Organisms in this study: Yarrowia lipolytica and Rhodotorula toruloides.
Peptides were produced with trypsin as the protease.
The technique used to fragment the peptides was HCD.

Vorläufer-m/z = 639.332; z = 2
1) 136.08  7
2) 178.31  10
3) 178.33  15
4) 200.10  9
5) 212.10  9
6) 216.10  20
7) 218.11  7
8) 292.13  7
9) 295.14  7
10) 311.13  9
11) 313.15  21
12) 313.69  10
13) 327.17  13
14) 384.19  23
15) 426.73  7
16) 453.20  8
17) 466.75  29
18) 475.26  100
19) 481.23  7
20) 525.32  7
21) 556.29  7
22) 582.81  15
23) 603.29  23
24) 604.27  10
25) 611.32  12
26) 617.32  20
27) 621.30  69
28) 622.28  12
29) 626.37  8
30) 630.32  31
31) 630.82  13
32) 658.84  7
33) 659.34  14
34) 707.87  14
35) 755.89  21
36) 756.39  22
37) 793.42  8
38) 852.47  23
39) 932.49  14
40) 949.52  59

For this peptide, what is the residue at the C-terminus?
It is arginine (R).

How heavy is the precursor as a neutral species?
Result 1276.649 Da; calc: (m/z − 1.00728) × 2.

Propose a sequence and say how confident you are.
[Acetyl]-ASQPPETPRPR
Estimated confidence: 99%

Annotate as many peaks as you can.
  525.32 y(4)
  626.37 y(5)
  313.69 y(5)^2+
  852.47 y(7)
  426.73 y(7)^2+
  949.52 y(8)
  475.26 y(8)^2+
  582.81 y(10)^2+
  932.49 y(8)-17
  466.75 y(8)-17^2+
  311.13 b(3)-18
  630.32 p-18^2+
  630.82 p-17^2+
  216.10 int. SQ
  295.14 int. SQP-18
  313.15 int. SQP

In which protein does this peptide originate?
Conserved oligomeric Golgi complex subunit 1 (RHTO0S_07e08614g, A0A061B652, Rhodotorula toruloides), residues 2 to 12; the same sequence is also encoded elsewhere (other genes: 1).

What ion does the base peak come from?
The ion at m/z 475.26 is y(8)^2+, corresponding to the last 8 residues (PPETPRPR), charge 2+.

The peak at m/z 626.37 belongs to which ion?
Ion: y(5). m/z: 626.37. Corresponds to the last 5 residues (TPRPR), charge 1+.